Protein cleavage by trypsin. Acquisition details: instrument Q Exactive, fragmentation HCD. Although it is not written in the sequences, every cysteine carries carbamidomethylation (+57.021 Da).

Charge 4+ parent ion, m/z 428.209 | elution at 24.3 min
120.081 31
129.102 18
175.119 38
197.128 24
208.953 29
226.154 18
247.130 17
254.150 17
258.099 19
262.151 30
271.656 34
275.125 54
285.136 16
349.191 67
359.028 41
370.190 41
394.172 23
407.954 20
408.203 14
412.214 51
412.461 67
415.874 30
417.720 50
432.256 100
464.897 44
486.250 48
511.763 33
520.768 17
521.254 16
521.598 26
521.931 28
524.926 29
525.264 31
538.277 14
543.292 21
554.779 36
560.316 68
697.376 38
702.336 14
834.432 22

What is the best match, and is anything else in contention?
1) M(+15.99)GLFHHHHHQGLSR, firm

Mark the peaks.
120.08 -> imm(F) | 175.12 -> y1 | 247.13 -> HH-CO internal | 254.15 -> b3-CH4SO | 262.15 -> y2 | 271.66 -> y5-H2O(2+) | 275.13 -> HH internal | 285.14 -> FH internal | 349.19 -> y6(2+) | 370.19 -> y9(3+) | 412.21 -> parent-CH4SO(4+) | 412.46 -> parent-CH4SO(4+) isotope | 415.87 -> y10(3+) | 417.72 -> y7(2+) | 432.26 -> y4 | 464.90 -> y11(3+) | 486.25 -> y8(2+) | 521.60 -> y13(3+) | 521.93 -> y13(3+) isotope | 538.28 -> b5-CH4SO | 543.29 -> y5-NH3 | 554.78 -> y9(2+) | 560.32 -> y5 | 697.38 -> y6 | 834.43 -> y7

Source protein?
Rab11 family-interacting protein 5 (Rab11fip5, Q8R361), residues 453 to 466.

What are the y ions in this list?
y1, y2, y4, y5, y6, y7, y8, y9, y10, y11 and y13.

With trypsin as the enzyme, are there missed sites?
None present.

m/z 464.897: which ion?
m/z 464.897 is y11(3+): the last 11 residues (FHHHHHQGLSR), charge 3+.